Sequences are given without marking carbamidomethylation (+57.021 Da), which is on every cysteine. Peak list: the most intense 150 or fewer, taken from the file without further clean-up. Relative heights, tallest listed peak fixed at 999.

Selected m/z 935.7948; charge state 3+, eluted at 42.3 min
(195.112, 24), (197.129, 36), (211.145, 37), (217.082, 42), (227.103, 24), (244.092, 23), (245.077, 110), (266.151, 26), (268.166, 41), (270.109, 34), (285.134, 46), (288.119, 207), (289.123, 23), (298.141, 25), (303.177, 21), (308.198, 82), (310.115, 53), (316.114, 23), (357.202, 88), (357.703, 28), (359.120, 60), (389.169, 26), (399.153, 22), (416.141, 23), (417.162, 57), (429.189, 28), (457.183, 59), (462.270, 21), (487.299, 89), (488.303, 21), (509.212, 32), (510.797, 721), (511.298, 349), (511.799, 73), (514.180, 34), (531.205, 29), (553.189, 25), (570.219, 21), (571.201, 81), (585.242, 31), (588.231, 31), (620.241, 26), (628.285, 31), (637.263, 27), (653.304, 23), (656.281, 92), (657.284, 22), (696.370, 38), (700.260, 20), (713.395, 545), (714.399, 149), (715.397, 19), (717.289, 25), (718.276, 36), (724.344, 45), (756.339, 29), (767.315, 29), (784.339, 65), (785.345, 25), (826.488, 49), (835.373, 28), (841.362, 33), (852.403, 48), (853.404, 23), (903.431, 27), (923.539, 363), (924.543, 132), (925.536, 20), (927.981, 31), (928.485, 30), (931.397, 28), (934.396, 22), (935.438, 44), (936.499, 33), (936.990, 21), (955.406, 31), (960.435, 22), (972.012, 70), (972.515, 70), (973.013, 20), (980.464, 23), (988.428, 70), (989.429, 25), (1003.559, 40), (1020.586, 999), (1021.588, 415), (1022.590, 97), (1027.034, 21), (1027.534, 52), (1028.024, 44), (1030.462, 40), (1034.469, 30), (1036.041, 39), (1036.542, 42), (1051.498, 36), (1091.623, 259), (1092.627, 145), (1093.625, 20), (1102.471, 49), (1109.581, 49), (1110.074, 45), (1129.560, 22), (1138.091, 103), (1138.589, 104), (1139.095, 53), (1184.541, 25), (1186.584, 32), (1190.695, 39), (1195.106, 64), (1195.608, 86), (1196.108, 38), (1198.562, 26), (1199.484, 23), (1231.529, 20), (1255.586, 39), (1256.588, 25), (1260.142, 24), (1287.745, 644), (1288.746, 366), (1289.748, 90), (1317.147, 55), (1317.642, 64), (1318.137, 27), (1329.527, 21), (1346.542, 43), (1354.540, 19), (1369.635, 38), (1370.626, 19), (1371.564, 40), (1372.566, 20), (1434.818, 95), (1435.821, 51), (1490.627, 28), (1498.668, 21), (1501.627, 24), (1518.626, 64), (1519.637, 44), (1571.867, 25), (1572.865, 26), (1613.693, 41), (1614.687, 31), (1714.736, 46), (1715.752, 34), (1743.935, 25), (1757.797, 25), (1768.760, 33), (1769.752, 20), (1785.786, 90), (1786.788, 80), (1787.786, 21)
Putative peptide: TADENGFQAQGDHFPVAPPIPEAIQR (near certain, 99%)
Formula: C124H185N35O40
Explained intensity: 84%
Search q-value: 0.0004
Protein: Endocuticle structural glycoprotein Abd-1 (Abd-1, A0A222NTA5)
Protein positions: 148-173
Observed mass: 2804.363 Da
Cleavage: one end was not made by the enzyme
Residues the ladder does not order: T1-A2, A9-Q10, G11-D12, P21-E22, A23-I24, Q25-R26
Labelled peaks: 1020.586 y9+, 510.797 y9++, 1287.745 y12+, 713.395 y6+, 1021.588 y9+ isotope, 1288.746 y12+ isotope, 923.539 y8+, 511.298 y9++ isotope, 1091.623 y10+, 288.119 b3+, 714.399 y6+ isotope, 1092.627 y10+ isotope, 924.543 y8+ isotope, 245.077 DE internal, 1138.589 y21++ isotope, 1138.091 y21++, 1022.590 y9+ 2nd isotope, 1434.818 y13+, 1289.748 y12+ 2nd isotope, 1785.786 b17+, 487.299 y4+, 357.202 y6++, 1195.608 y22++ isotope, 308.198 PPI internal, 571.201 b6-NH3+, 1786.788 b17+ isotope, 511.799 y9++ 2nd isotope, 972.515 y18++ isotope, 972.012 y18++, 1195.106 y22++, 1317.642 y24++ isotope, 1518.626 b14+, 359.120 DEN internal, 457.183 GDHF internal, 417.162 b4+, 1317.147 y24++, 310.115 GDH internal, 1139.095 y21++ 2nd isotope, 1027.534 y19-NH3++, 1435.821 y13+ isotope, 826.488 y7+, 1109.581 y20++, 285.134 HF internal, 1714.736 b16+, 1110.074 y20++ isotope, 1519.637 b14+ isotope, 1036.542 y19++ isotope, 217.082 DE-CO internal, 268.166 PVA internal, 1371.564 b13+, 1003.559 y9-NH3+, 1190.695 y11+, 1036.041 y19++, 1196.108 y22++ 2nd isotope, 696.370 y6-NH3+, 211.145 PI internal, 197.129 PV internal, 718.276 b7-NH3+, 270.109 b3-H2O+, 514.180 b5-NH3+, 1715.752 b16+ isotope, 1768.760 b17-NH3+, 1186.584 y22-NH3++, 927.981 y17-NH3++, 588.231 b6+, 928.485 y17-NH3++ isotope, 531.205 b5+, 357.703 y6++ isotope, 1490.627 a14+, 1318.137 y24++ 2nd isotope, 389.169 a4+, 266.151 APP internal, 1572.865 y14+ isotope, 1757.797 a17+, 1571.867 y14+, 298.141 PEA internal, 717.289 b7-H2O+, 1743.935 y16+, 195.112 PP internal, 227.103 PE internal, 244.092 EN internal, 289.123 b3+ isotope, 316.114 ADE internal, 416.141 DENG internal, 399.153 b4-H2O+, 1129.560 y21-NH3++, 303.177 y2+, 462.270 y8++, 488.303 y4+ isotope, 570.219 b6-H2O+, 1027.034 y19-H2O++, 1787.786 b17+ 2nd isotope, 973.013 y18++ 2nd isotope, 1372.566 b13+ isotope, 1093.625 y10+ 2nd isotope, 1769.752 b17-NH3+ isotope, 1354.540 b13-NH3+, 715.397 y6+ 2nd isotope

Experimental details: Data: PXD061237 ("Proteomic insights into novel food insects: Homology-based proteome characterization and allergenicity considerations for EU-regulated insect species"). Recorded for this sample: material: dried whole insect powder. Peptides were generated by digestion with trypsin. What were the spectra measured on? Q Exactive HF.